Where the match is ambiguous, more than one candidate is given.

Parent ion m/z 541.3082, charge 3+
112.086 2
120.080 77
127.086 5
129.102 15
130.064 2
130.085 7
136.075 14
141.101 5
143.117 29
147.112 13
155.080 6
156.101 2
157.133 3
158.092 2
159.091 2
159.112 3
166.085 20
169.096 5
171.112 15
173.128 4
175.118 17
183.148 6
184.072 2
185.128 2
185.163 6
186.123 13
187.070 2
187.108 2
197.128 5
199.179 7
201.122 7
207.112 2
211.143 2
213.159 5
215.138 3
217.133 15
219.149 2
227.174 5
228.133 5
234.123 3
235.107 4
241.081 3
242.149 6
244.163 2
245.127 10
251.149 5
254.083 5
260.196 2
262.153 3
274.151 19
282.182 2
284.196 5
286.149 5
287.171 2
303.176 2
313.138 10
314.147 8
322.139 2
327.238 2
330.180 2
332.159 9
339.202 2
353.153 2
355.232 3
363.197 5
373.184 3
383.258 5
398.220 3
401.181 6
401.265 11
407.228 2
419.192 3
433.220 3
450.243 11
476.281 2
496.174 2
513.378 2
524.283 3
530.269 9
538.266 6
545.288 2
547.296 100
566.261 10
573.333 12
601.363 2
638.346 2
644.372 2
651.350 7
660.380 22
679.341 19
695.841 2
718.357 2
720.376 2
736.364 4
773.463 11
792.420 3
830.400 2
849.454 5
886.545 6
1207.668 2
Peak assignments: 175.12 (y1 +R), 303.18 (y2 +Q), 450.24 (y3 +F), 547.30 (y4 +P), 274.15 (y4++), 660.38 (y5 +L), 773.46 (y6 +I), 886.55 (y7 +L), 1207.67 (y10 +SSF), 171.11 (b2 +GL), 736.36 (b7), 849.45 (b8 +L), 158.09 (y1-NH3), 286.15 (y2-NH3), 433.22 (y3-NH3), 530.27 (y4-NH3), 718.36 (b7-H2O), 143.12 (a2), 183.15 (internal-LP-CO), 199.18 (internal-LI-CO), 207.11 (internal-FS-CO), 211.14 (internal-LP), 217.13 (internal-PF-CO), 227.17 (internal-LI), 235.11 (internal-FS), 245.13 (internal-PF), 314.15 (internal-PFS-H2O), 322.14 (internal-FSS), 332.16 (internal-PFS), 373.18 (internal-PFQ), 419.19 (internal-PFSS), 566.26 (internal-PFSSF), 679.34 (internal-PFSSFL), 112.09 (immonium R-NH3), 120.08 (immonium F)
Candidate: GLPFSSFLILPFQR
Estimated confidence: near certain
Chemical formula: C80H120N18O18 | Monoisotopic mass: 1620.9028 Da | Mass error: -0.0 ppm | Explained intensity: 60% | Bond coverage: 9 of 13 | Organism: Mus musculus | Precursor neutral mass: 1620.903 Da

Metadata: In terms of species, the sample is from Mus musculus. Proteins were subjected to digestion with trypsin. Tandem mass spectra were obtained on Q Exactive Plus by means of HCD fragmentation.